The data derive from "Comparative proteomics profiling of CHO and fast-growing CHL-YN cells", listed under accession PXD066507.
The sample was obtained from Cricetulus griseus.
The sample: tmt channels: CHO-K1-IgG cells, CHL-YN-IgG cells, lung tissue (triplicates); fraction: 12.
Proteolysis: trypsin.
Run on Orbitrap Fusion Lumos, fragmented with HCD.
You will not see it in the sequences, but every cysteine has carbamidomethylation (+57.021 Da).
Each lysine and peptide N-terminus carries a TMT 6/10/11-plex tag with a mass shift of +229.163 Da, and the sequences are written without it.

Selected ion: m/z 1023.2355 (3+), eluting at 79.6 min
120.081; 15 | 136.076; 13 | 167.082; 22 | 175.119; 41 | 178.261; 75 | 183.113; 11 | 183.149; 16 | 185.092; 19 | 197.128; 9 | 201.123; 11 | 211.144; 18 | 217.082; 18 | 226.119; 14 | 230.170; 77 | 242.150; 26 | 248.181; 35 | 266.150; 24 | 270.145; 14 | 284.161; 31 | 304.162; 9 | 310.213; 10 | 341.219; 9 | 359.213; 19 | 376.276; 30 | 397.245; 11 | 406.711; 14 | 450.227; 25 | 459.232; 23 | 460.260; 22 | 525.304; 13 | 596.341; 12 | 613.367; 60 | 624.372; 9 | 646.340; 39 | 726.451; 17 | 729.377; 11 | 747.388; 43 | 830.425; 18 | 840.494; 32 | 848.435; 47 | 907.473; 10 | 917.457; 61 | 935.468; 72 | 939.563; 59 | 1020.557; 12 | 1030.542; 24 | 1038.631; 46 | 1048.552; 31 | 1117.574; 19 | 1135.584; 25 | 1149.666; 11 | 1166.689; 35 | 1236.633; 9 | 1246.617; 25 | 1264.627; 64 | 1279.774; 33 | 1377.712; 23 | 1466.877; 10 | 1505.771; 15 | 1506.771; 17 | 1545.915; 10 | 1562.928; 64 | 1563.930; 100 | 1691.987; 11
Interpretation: ETWTTSISEIQPSVLQVVNLPIVER
Assignment confidence: 99%
Mass error: +1.4 ppm; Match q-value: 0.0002; From protein: Prothrombin (F2, G3GYJ4); Position in protein: 506-530; Taxon: Cricetulus griseus; Stretches of unproven order: P12-V14, P21-V23
Interpreted peaks: y14 isotope = 1563.93; intact tag = 230.17; b6 = 935.47; y14 = 1562.93; b9 = 1264.63; b6-H2O = 917.46; y5 = 613.37; y8 = 939.56; b5 = 848.44; y9 = 1038.63; b4 = 747.39; y1 = 175.12; b3 = 646.34; y10 = 1166.69; y11 = 1279.77; y7 = 840.49; b7 = 1048.55; int. PSV = 284.16; int. IQ = 242.15; b8 = 1135.58; b9-H2O = 1246.62; b7-H2O = 1030.54; int. PSV-H2O = 266.15; b10 = 1377.71; b2 = 460.26; int. PS-H2O = 167.08; b8-H2O = 1117.57; int. PS = 185.09; b1 = 359.21; int. SE = 217.08; int. LP = 211.14; b5-H2O = 830.43; y6 = 726.45; b11 isotope = 1506.77; int. LP-CO = 183.15; b11 = 1505.77; int. QP = 226.12; int. PSVLQ = 525.30; y5-NH3 = 596.34; a7 = 1020.56; int. PSVL = 397.25; b4-H2O = 729.38; y10-NH3 = 1149.67; int. SI = 201.12; int. SI-H2O = 183.11; int. PIV = 310.21; a6 = 907.47; y2 = 304.16; int. VLQ = 341.22; int. PSVLQV = 624.37; a9 = 1236.63